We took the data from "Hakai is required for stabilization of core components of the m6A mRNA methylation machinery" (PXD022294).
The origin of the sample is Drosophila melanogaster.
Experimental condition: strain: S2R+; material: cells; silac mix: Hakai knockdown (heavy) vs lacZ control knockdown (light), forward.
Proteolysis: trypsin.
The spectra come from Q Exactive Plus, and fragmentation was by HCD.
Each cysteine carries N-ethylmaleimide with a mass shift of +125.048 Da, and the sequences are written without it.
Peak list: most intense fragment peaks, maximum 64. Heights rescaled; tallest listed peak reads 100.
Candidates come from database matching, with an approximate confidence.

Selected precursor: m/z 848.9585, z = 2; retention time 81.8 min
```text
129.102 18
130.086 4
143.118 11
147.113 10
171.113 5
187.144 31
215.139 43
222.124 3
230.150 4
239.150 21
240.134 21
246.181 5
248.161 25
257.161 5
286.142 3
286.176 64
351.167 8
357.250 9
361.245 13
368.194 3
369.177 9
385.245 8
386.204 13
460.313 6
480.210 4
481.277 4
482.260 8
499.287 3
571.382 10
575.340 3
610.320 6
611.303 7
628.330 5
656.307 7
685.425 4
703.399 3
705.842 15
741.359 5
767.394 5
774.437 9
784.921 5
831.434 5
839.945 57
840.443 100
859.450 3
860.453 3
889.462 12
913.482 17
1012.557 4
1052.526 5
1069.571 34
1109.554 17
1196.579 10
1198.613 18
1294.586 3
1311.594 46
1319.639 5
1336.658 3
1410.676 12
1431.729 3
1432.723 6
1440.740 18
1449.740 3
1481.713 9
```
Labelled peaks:
129.102	y1-H2O
130.086	y1-NH3
147.113	y1
187.144	internal IT-CO
215.139	internal IT
230.150	y2-H2O
239.150	b2-H2O
240.134	b2-NH3
248.161	y2
257.161	b2
286.142	internal EGV
361.245	y3
368.194	b3-H2O
369.177	b3-NH3
386.204	b3
481.277	b4-H2O
482.260	b4-NH3
499.287	b4
571.382	y5
610.320	b5-H2O
611.303	b5-NH3
628.330	b5
685.425	y6
767.394	b7-NH3
784.921	y13++
839.945	prec-H2O++
840.443	prec-NH3++
913.482	y7
1012.557	y8
1069.571	y9
1198.613	y10
1319.639	b11-NH3
1336.658	b11
1431.729	b12-H2O
1432.723	b12-NH3
1440.740	y12
1449.740	b12
Best match: QKELEGVCNPIITK
Confidence: strong
Runners-up: none in contention
Molecular formula: C74H125N19O24S | Cleavages seen: 12 of 13 | From protein: Heat shock 70 kDa protein cognate 4 (Hsc70-4, P11147) | Position in protein: 596-609 | Species: Drosophila melanogaster | Order not shown by the fragments: P10-I11